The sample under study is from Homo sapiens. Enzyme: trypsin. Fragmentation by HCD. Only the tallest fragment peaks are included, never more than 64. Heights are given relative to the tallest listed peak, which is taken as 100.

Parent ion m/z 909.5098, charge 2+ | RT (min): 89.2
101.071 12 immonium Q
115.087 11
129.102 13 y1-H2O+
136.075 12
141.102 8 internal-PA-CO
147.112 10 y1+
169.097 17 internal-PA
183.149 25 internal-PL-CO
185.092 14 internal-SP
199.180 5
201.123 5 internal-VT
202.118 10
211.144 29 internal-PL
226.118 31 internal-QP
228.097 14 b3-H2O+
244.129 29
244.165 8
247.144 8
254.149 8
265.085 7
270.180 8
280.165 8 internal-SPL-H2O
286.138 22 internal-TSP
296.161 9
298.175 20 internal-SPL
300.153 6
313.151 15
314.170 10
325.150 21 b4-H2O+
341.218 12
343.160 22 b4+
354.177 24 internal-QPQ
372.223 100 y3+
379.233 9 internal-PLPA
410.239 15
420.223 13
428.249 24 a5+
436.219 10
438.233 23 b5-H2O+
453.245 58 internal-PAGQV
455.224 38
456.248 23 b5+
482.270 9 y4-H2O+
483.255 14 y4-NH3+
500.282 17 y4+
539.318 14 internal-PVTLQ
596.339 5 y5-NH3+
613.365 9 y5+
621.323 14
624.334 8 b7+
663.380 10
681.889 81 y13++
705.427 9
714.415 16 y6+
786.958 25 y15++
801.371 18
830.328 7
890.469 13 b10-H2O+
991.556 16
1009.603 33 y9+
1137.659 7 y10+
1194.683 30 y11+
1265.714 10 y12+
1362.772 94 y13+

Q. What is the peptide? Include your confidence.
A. GTSPLPAGQVPVTLQPQK
Confidence in the match: very high, 99%

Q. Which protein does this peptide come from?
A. Endogenous retrovirus group K member 8 Gag polyprotein (ERVK-8, P62685), residues 180 to 197 (other genes whose proteins hold it: 3).

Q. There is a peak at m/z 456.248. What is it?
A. m/z 456.248 corresponds to b5+, i.e. the first 5 residues (GTSPL), charge 1+.